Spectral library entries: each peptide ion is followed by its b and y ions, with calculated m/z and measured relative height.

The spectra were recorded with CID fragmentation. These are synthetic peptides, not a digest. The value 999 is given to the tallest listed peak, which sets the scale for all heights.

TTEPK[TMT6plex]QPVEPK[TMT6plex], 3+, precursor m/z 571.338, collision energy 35
203.103:34 = b2; 237.168:34 = y2++; 301.689:34 = y3++; 332.145:69 = b3;
376.276:138 = y1; 393.732:34 = b5++; 399.750:448 = y5++; 457.761:568 = b6++;
463.779:69 = y6++; 473.328:999 = y2; 506.287:103 = b7++; 555.821:620 = b8++;
602.371:689 = y3; 620.343:706 = b9++; 642.408:34 = y7++; 668.869:17 = b10++;
690.934:568 = y8++; 701.440:103 = y4; 755.456:121 = y9++; 786.456:52 = b5;
798.492:689 = y5; 914.514:276 = b6; 926.551:17 = y6

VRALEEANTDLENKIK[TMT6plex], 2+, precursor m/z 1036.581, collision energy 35
376.276:370 = y1; 440.298:10 = b4; 442.235:10 = b8++; 489.360:110 = y2;
569.341:130 = b5; 595.353:10 = y8++; 617.455:40 = y3; 652.375:130 = y9++;
671.336:60 = b12++; 698.383:80 = b6; 728.357:50 = b13++; 731.498:20 = y4;
752.414:160 = y11++; 769.420:40 = b7; 792.405:310 = b14++; 816.936:30 = y12++;
848.947:160 = b15++; 860.540:60 = y5; 873.478:90 = y13++; 883.463:90 = b8;
908.996:200 = y14++; 973.624:599 = y6; 984.511:270 = b9; 987.047:999 = y15++;
1088.651:30 = y7; 1099.538:40 = b10; 1189.699:150 = y8; 1212.622:40 = b11;
1303.742:40 = y9; 1341.664:30 = b12; 1374.779:10 = y10; 1503.822:440 = y11;
1583.802:320 = b14; 1696.886:120 = b15; 1745.948:30 = y13; 1816.985:40 = y14

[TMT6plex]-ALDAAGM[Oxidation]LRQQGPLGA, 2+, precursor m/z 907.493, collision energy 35
414.235:10 = y5; 529.318:100 = b3; 600.355:10 = b4; 671.393:20 = b5;
700.880:10 = b11++; 729.390:20 = b12++; 826.453:20 = y8; 834.459:40 = b14++;
862.969:60 = b15++; 875.449:999 = b7; 1143.594:10 = y11; 1285.668:60 = y13;
1400.695:10 = y14

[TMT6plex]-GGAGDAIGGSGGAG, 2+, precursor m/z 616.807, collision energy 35
261.119:38 = y4; 405.173:77 = y6; 462.194:653 = y7; 472.272:77 = b4;
575.278:154 = y8; 587.299:115 = b5; 646.315:38 = y9; 658.336:192 = b6;
771.420:999 = b7; 828.441:192 = b8; 885.463:115 = b9; 972.495:192 = b10;
1029.516:115 = b11; 1086.538:38 = b12

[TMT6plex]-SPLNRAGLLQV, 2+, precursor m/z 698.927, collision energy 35
246.145:10 = y2; 317.202:220 = b1; 359.229:20 = y3; 399.245:50 = b5++;
414.255:400 = b2; 434.764:20 = b6++; 463.274:30 = b7++; 472.313:10 = y4;
519.817:110 = b8++; 527.339:50 = b3; 529.334:10 = y5; 540.830:30 = y10++;
576.359:260 = b9++; 600.372:90 = y6; 640.388:999 = b10++; 641.382:360 = b4;
756.473:40 = y7; 797.483:30 = b5; 868.520:10 = b6; 870.516:40 = y8;
925.542:30 = b7; 983.600:30 = y9; 1038.626:40 = b8; 1080.652:519 = y10;
1151.710:100 = b9

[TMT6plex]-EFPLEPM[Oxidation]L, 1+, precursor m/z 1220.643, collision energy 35
359.213:20 = b1; 376.190:20 = y3; 506.281:120 = b2; 603.334:30 = b3;
715.370:60 = y6; 716.418:130 = b4; 845.461:999 = b5; 862.438:60 = y7;
942.513:20 = b6; 1089.549:100 = b7

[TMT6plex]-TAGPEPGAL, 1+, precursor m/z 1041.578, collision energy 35
331.218:40 = b1; 357.213:90 = y4; 402.255:100 = b2; 459.276:110 = b3;
556.329:20 = b4; 583.309:20 = y6; 640.330:40 = y7; 685.372:999 = b5;
711.367:70 = y8; 782.425:40 = b6; 839.446:120 = b7; 910.483:420 = b8

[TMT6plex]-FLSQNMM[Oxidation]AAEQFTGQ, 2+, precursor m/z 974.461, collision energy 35
305.146:82 = y3; 377.239:122 = b1; 452.214:224 = y4; 490.323:224 = b2;
577.355:143 = b3; 580.273:306 = y5; 705.413:347 = b4; 709.315:285 = y6;
780.352:285 = y7; 819.456:163 = b5; 851.389:306 = y8; 950.497:387 = b6;
998.425:163 = y9; 1097.532:489 = b7; 1129.465:102 = y10; 1168.569:612 = b8;
1239.606:999 = b9; 1243.508:163 = y11; 1368.649:856 = b10; 1371.567:41 = y12;
1458.599:184 = y13; 1496.708:469 = b11; 1571.683:61 = y14; 1643.776:285 = b12;
1744.824:20 = b13; 1801.845:41 = b14

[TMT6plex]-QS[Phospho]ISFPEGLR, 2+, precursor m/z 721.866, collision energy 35
288.203:20 = y2; 345.224:509 = y3; 358.229:230 = b1; 359.698:40 = y6++;
459.756:10 = y8++; 474.267:40 = y4; 525.227:120 = b2; 543.255:10 = y9++;
571.320:999 = y5; 638.311:90 = b3; 805.420:809 = y7; 872.412:220 = b5;
918.504:949 = y8; 969.464:10 = b6; 1085.503:90 = y9; 1098.507:270 = b7;
1155.528:20 = b8; 1268.613:130 = b9